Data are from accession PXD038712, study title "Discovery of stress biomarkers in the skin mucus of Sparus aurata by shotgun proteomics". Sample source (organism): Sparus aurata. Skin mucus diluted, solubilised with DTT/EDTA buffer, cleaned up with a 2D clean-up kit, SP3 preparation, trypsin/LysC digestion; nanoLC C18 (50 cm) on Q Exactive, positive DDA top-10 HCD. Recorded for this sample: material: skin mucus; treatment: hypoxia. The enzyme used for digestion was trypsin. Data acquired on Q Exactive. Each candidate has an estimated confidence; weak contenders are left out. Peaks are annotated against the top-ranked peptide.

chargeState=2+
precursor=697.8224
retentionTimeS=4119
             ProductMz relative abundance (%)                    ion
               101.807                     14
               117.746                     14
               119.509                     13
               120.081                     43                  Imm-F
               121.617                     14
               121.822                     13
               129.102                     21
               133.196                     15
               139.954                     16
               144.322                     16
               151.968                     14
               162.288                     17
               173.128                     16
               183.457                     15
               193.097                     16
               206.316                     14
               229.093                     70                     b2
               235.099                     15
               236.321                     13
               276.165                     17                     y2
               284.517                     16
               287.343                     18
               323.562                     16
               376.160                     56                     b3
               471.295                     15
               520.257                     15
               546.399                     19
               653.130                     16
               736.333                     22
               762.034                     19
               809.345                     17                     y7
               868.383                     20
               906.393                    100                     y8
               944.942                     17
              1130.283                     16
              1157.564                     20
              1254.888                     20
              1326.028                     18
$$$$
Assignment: NNFLPSADMETR - 0.90
Elemental formula: C58H91N17O21S
Theoretical neutral mass: 1393.6296 Da
Mass error: +0.5 ppm
Backbone bonds with an ion: 5 of 11
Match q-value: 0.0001